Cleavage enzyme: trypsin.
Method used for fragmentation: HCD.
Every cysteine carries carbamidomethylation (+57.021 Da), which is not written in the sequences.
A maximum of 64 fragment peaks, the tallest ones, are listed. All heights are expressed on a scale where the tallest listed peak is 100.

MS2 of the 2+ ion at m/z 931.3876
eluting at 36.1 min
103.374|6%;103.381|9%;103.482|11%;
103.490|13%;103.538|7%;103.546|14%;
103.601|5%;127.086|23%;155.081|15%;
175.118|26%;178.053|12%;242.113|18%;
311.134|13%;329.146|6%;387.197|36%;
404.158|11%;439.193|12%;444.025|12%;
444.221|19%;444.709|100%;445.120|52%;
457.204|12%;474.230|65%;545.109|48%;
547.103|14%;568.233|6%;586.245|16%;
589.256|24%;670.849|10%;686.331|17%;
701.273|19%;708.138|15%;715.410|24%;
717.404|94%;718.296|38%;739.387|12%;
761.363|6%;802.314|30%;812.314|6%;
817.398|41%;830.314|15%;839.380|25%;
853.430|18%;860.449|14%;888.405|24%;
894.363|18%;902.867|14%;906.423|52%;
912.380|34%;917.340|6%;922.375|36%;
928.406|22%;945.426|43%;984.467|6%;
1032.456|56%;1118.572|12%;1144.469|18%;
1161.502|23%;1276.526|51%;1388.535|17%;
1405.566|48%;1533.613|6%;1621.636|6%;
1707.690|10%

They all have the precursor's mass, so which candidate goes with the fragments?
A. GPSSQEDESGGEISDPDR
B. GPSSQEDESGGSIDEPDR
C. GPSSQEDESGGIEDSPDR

The answer is C. Count of matched b and y ions: 20 for A, 19 for B and 24 for C.

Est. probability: 0.99
Matched peaks: a2 at 127.086, b2 at 155.081, y1 at 175.118, b3 at 242.113, b4-H2O at 311.134, b4 at 329.146, y3 at 387.197, b5-H2O at 439.193, b5 at 457.204, y4 at 474.230, b6-H2O at 568.233, b6 at 586.245, y5 at 589.256, b7 at 701.273, y6 at 718.296, y15-NH3²⁺ at 802.314, b8 at 830.314, y8 at 888.405, y17-NH3²⁺ at 894.363, y17²⁺ at 902.867, b9 at 917.340, precursor-H2O²⁺ at 922.375, y9-NH3 at 928.406, y9 at 945.426, y10 at 1032.456, b12 at 1144.469, y11 at 1161.502, y12 at 1276.526, b14 at 1388.535, y13 at 1405.566, y14 at 1533.613, y16 at 1707.690